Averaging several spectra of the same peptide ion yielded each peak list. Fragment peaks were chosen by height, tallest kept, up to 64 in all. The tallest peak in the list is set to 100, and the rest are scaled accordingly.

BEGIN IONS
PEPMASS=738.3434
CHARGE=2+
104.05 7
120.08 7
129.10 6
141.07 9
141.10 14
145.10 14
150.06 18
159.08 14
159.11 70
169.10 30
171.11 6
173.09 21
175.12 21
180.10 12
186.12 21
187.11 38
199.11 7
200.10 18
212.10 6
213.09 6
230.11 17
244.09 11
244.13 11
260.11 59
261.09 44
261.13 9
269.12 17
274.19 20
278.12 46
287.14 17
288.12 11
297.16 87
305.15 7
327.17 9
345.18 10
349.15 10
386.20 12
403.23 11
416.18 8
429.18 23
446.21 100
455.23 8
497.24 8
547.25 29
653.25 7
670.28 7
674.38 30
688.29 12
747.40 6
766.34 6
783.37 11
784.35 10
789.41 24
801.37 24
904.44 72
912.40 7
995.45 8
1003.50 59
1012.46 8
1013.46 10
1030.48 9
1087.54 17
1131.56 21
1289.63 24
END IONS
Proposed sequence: TADQGTNIQTPAQM [99%]
Matched intensity: 48%
Backbone bonds with an ion: 10 of 13
Source protein: Fumarate reductase iron-sulfur subunit (frdB, P0AC47)
Position in protein: 127-140
Stretches of unproven order: T1-A2, G5-N7
Explained peaks: {"immonium M": 104.05, "a2": 145.10, "y1": 150.06, "b2": 173.09, "y2-H2O": 260.11, "y2-NH3": 261.09, "int. QGT-H2O": 269.12, "y2": 278.12, "int. QGT": 287.14, "b3": 288.12, "int. PAQ": 297.16, "int. QTP": 327.17, "y3": 349.15, "int. GTNI": 386.20, "b4": 416.18, "y4-NH3": 429.18, "y4": 446.21, "y5": 547.25, "b7-H2O": 670.28, "b7": 688.29, "b8-H2O": 783.37, "b8-NH3": 784.35, "b8": 801.37, "b9-NH3": 912.40, "b10-H2O": 1012.46, "b10-NH3": 1013.46, "b10": 1030.48}

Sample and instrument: The sample originates from Escherichia coli. Fragmentation technique: HCD.